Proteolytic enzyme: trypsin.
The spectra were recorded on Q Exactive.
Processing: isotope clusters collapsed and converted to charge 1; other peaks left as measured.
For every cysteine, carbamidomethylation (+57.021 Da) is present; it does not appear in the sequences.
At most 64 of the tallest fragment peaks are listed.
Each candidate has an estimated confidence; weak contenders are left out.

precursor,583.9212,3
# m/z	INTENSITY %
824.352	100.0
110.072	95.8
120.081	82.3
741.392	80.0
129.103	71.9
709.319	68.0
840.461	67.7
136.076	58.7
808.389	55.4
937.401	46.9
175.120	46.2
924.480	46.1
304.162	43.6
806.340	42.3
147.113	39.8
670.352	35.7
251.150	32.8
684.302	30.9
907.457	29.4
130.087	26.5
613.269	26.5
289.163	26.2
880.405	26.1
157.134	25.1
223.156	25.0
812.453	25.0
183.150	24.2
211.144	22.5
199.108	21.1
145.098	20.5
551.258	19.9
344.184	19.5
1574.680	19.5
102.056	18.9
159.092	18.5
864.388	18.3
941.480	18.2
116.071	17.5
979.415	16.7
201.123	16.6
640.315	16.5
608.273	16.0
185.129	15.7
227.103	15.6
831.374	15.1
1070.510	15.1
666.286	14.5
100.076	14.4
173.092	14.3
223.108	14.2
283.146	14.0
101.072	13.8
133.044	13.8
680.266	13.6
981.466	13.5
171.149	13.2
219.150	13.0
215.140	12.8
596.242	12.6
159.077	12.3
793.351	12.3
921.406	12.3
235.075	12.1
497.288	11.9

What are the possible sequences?
HLFVM[Oxidation]DCFAGHDER
Estimated confidence: high, 99%

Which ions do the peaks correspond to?
102.056 → immonium E
110.072 → immonium H
120.081 → immonium F
133.044 → immonium C(cam)
175.120 → y1
223.156 → a2
251.150 → b2
304.162 → y2
497.288 → b4
596.242 → y5-NH3
613.269 → y5
666.286 → b11^2
684.302 → y6
831.374 → y7

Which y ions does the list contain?
y1, y2, y5, y6 and y7.

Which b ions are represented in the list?
b2, b4 and b11.

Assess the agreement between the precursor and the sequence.
Theoretical m/z = 583.9206, thus error = +1.1 ppm.

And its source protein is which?
Phosphoenolpyruvate carboxykinase (ATP), glycosomal (P13735), residues 90 to 103.